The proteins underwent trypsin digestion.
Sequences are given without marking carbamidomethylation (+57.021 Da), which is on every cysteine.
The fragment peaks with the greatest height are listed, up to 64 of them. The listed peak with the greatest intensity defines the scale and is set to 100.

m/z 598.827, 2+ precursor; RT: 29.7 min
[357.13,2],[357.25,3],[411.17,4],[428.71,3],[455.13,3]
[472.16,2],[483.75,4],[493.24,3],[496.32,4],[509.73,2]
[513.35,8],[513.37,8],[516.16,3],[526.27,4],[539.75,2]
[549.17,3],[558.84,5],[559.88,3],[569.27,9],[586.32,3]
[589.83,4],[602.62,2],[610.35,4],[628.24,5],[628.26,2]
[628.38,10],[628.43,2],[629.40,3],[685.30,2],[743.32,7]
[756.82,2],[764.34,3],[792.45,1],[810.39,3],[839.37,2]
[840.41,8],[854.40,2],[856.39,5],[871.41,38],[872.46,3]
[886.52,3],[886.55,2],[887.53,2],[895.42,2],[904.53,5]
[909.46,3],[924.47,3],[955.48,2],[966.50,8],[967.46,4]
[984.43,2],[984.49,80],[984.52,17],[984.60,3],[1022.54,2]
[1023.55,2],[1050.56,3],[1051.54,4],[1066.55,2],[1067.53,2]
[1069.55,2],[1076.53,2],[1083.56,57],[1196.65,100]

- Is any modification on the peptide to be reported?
  Yes, modified as follows: phosphorylation on Y4.

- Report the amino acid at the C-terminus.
  Residue: lysine (K).

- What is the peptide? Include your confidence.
  LVLY(+79.97)DRPLK (secure)

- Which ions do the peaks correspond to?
  357.25 y3, 513.35 y4, 628.38 y5, 871.41 y6, 984.49 y7, 1083.56 y8, 569.27 b4, 840.41 b6, 496.32 y4-17, 854.40 y6-17, 966.50 y7-18, 967.46 y7-17, 483.75 y7-18^2+, 1066.55 y8-17, 1196.65 parent

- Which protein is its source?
  RNA-binding protein 15 (RBM15, Q96T37), residues 238 to 246.